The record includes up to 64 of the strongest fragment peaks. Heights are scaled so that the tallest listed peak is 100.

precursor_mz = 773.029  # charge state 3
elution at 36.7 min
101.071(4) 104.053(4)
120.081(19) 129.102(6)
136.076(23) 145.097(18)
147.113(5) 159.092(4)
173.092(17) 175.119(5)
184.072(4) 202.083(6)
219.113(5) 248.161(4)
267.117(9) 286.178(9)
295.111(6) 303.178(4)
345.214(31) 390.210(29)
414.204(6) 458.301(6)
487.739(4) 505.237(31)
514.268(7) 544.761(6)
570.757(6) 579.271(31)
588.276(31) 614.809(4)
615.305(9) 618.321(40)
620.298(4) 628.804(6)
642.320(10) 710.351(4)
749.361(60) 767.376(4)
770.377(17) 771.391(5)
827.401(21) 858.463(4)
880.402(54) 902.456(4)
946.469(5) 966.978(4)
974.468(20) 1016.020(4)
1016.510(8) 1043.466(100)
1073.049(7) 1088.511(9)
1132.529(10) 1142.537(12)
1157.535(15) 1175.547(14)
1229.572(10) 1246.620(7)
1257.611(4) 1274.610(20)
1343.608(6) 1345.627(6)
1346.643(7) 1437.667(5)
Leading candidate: IREDQQGFNSVYMMLDSGAR
Certainty: 99%
Competing matches: none
Modifications: none | Calculated monoisotopic mass: 2316.0627 Da | Explained intensity: 77% | Bonds covered: 15 of 19 | Source protein: DNA-directed RNA polymerase subunit beta' (rpoC, F0RA29) | Residues: 717-736 | Measured neutral mass: 2316.065 Da | Stretches of unproven order: I1-D4, G18-A19
Annotation: 1043.466 (y9), 749.361 (y7), 880.402 (y8), 618.321 (y6), 505.237 (y5), 588.276 (b10^2+), 579.271 (b10-18^2+), 390.210 (y4), 136.076 (imm(Y)), 827.401 (b7), 1274.610 (b11), 974.468 (b8), 120.081 (imm(F)), 770.377 (b6), 1157.535 (b10-18), 1175.547 (b10), 1142.537 (y10), 1229.572 (y11), 642.320 (b5), 1088.511 (b9), 267.117 (int(YM-28)), 1246.620 (a11), 514.268 (b4), 628.804 (b11-18^2+), 295.111 (int(YM)), 544.761 (b9^2+), 1343.608 (y12), 414.204 (b7^2+), 202.083 (int(NS)), 946.469 (a8), 1437.667 (b12), 175.119 (y1), 104.053 (imm(M)), 303.178 (y3), 487.739 (b8^2+), 101.071 (imm(Q)), 184.072 (int(NS-18))

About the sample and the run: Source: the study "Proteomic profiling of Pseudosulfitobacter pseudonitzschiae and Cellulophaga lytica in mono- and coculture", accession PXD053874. Species listed for the study: Cellulophaga lytica and Pseudosulfitobacter pseudonitzschiae. Proteins were digested with trypsin. MS/MS on Orbitrap Exploris 480, fragmentation by HCD.